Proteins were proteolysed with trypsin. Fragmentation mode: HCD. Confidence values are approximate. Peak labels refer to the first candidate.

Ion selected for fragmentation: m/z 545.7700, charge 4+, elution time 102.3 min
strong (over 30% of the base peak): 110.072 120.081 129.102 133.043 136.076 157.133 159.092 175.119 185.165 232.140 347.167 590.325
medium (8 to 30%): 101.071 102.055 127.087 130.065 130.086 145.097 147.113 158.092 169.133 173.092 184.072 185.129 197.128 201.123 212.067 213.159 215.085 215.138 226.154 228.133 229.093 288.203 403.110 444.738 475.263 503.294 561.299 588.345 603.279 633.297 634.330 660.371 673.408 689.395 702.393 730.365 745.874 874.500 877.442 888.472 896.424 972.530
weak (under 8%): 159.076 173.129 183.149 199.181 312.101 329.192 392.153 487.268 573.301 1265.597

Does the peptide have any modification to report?
Yes, deamidation on N16.

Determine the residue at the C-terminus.
Arginine, i.e. R.

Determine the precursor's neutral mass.
The expression (m/z − 1.00728) × 4 evaluates to 2179.051 Da.

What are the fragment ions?
175.119 → y1
232.140 → y2
347.167 → y3
475.263 → y4
159.092 → y4^3+
588.345 → y5
702.393 → y6
888.472 → y7
444.738 → y7^2+
1265.597 → y10
633.297 → y10^2+
745.874 → y12^2+
185.129 → b2
158.092 → y1-NH3
157.133 → a2
226.154 → internal PK
228.133 → internal IN
229.093 → internal NN
392.153 → internal NNY
603.279 → internal PKDFD
120.081 → imm. F
136.076 → imm. Y

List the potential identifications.
1. AINNYNPKDFDWNLKN[+0.9840]GR: 99%

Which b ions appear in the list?
b2.

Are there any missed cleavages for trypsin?
2: after K8 and K15.